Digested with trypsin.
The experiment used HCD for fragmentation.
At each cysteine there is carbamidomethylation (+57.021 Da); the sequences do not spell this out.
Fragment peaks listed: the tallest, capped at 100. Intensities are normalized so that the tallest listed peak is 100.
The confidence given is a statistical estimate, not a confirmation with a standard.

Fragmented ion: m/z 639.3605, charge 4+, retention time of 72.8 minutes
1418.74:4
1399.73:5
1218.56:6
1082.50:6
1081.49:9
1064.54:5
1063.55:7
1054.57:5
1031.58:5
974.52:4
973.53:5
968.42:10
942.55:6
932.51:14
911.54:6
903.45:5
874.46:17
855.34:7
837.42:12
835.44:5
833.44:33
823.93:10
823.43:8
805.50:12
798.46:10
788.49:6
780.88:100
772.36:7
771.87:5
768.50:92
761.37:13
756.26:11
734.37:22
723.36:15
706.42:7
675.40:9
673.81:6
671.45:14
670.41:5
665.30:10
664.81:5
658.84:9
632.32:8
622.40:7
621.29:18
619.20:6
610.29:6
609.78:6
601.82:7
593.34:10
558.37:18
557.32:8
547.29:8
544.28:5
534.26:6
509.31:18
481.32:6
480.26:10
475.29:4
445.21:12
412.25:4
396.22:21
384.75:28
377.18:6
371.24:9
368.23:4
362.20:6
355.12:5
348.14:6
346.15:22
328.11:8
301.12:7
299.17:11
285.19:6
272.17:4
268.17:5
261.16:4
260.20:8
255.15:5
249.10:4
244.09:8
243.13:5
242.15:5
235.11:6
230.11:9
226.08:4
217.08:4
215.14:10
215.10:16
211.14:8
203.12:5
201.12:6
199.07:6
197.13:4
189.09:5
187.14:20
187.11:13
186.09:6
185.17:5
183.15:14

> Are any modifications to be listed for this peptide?
No, none.

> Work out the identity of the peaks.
[(260.20, "y2 +LK"), (187.14, "y3++ +I"), (558.37, "y5 +GQ"), (671.45, "y6 +L"), (768.50, "y7 +P"), (384.75, "y7++"), (215.14, "b2 +TI"), (480.26, "b4 +QH"), (593.34, "b5 +I"), (706.42, "b6 +L"), (805.50, "b7 +V"), (942.55, "b8 +H"), (601.82, "b10++ +ME"), (658.84, "b11++ +N"), (723.36, "b12++ +E"), (780.88, "b13++ +D"), (837.42, "b14++ +I"), (197.13, "b2-H2O"), (771.87, "b13-H2O++"), (772.36, "b13-NH3++"), (268.17, "int. PLG"), (299.17, "int. LGQ"), (396.22, "int. PLGQ"), (412.25, "int. LGQI"), (509.31, "int. PLGQI"), (622.40, "int. PLGQIL")]

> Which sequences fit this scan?
1. TIQHILVHMENEDILPLGQILK, almost certain, 99%

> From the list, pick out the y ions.
y2, y3, y5, y6 and y7.

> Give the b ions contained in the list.
b2, b4, b5, b6, b7, b8, b10, b11, b12, b13 and b14.